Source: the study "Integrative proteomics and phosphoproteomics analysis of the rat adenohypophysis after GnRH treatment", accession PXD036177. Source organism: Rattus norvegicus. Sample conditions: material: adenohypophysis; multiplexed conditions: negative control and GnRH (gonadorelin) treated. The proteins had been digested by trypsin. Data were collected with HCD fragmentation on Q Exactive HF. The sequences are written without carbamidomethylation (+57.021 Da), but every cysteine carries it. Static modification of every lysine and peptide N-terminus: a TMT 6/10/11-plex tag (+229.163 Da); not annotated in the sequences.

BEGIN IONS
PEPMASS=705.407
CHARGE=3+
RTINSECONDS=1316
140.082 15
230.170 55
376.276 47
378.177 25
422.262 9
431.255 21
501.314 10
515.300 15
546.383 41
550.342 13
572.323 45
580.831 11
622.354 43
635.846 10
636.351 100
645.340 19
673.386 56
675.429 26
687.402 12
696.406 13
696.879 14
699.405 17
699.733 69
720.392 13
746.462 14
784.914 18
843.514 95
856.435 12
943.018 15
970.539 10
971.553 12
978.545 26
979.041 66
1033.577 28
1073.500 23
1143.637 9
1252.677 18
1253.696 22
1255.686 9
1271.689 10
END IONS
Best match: GGCKPANQPAEGLK (confidence 99%)
PTMs: only the fixed ones; Formula: C83[13C]12H159N22[15N]3O26S; Calculated monoisotopic mass: 2113.1922 Da; Explained intensity: 58%; Backbone bonds with an ion: 8 of 13; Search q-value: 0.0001; Source protein: GPRIN family member 3 (Gprin3, A0ABK0LZG4); Observed mass: 2113.199 Da; Stretches of unproven order: G1-K4, P5-A6, G12-L13
Fragment matches:
376.276 y1
546.383 y3
675.429 y4
746.462 y5
843.514 y6
422.262 y6++
1253.696 y10
431.255 b4++
515.300 b6++
1143.637 b7
572.323 b7++
1271.689 b8
636.351 b8++
720.392 b10++
784.914 b11++
699.405 precursor-H2O+++
699.733 precursor-NH3+++
230.170 cleaved tag